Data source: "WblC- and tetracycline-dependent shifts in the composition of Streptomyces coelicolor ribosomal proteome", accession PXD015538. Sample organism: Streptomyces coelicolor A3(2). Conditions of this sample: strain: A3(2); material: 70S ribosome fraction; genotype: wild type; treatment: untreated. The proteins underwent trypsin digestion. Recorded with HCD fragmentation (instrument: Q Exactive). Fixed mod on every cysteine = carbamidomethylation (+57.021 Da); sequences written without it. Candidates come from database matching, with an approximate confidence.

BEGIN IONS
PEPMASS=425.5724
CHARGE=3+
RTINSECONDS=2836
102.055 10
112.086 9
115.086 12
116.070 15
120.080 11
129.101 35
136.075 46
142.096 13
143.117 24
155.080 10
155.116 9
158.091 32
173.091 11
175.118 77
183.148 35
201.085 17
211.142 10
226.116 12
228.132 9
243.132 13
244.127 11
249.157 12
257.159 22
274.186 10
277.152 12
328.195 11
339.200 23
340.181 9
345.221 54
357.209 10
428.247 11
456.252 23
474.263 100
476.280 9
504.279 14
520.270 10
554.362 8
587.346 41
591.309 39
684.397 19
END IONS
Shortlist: {"DKLYAPLEAVR": "high, 99%"}
Chemical formula: C58H95N15O17
Calculated monoisotopic mass: 1273.7030 Da
Mass error: -6.0 ppm
Share of listed intensity explained: 80%
Bond coverage: 9 of 10
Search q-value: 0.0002
Residues whose order the peaks leave open: D1-K2
Peak annotations:
- immonium E, 102.055
- immonium R-NH3, 112.086
- immonium Y, 136.075
- y1-NH3, 158.091
- int. EA-CO, 173.091
- y1, 175.118
- int. PL-CO, 183.148
- int. EA, 201.085
- int. PL, 211.142
- b2-H2O, 226.116
- int. LE, 243.132
- b2, 244.127
- int. LY-CO, 249.157
- y2-NH3, 257.159
- y2, 274.186
- int. LY, 277.152
- y3-NH3, 328.195
- b3-H2O, 339.200
- b3-NH3, 340.181
- y3, 345.221
- b3, 357.209
- y4-H2O, 456.252
- y4, 474.263
- int. KLYA, 476.280
- b4, 520.270
- y5, 587.346
- b5, 591.309
- y6, 684.397